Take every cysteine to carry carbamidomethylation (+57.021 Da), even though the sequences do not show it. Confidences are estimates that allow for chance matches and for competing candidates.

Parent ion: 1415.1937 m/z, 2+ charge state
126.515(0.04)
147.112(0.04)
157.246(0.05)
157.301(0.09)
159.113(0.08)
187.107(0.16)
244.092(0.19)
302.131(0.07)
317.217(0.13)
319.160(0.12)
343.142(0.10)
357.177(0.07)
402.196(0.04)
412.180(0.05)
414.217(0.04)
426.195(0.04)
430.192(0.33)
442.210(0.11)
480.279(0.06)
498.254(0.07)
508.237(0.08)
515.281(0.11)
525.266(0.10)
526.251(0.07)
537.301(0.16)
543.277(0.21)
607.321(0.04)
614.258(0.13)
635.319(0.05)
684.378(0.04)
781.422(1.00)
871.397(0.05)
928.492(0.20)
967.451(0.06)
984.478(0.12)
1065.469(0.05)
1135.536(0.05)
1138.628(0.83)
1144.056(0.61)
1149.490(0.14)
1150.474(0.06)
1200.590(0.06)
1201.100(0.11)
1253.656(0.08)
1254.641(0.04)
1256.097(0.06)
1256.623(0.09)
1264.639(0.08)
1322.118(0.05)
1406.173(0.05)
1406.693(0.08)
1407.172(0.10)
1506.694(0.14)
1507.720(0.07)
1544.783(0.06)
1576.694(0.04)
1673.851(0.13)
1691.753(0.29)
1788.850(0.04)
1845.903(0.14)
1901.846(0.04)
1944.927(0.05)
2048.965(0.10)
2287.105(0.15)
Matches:
1. SVDQLPMNVGDEKYDPLFPFGYGLK	0.99
Modified residues: none | Formula: C131H193N29O39S | Calculated monoisotopic mass: 2828.3731 Da | Precursor mass error: -0.1 ppm | Matched intensity: 78% | Bond coverage: 14 of 24 | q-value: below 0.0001
Fragment annotation:
147.112 y1
159.113 a2
187.107 b2
244.092 internal-DQ
302.131 b3
317.217 y3
343.142 internal-PMN
357.177 internal-DQL
402.196 a4
412.180 b4-H2O
430.192 b4
442.210 internal-PMNV
480.279 y4
515.281 a5
525.266 b5-H2O
526.251 b5-NH3
537.301 y5
543.277 b5
614.258 internal-PMNVGD
635.319 internal-PFGYGL
781.422 y7
928.492 y8
967.451 b9-NH3
984.478 b9
1135.536 y20-NH3++
1138.628 y10
1144.056 y20++
1200.590 y21++
1201.100 y21++ iso1
1253.656 y11
1264.639 y22++
1406.173 p-H2O++
1673.851 y14
1691.753 b15
1845.903 y16
2048.965 b18
2287.105 y20

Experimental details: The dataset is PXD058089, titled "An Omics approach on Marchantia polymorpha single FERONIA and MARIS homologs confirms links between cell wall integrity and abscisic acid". The biological material was derived from Marchantia polymorpha. Conditions of this sample: run type: fraction series; material: thallus with rhizoids; pooled conditions: Tak-1, Tak-2, Mpfer-1, Mpmri-1; extract: strong cation exchange fractionation; fraction: SCX fraction 8. The proteins had been digested by trypsin. Recorded with HCD fragmentation (instrument: Q Exactive Plus).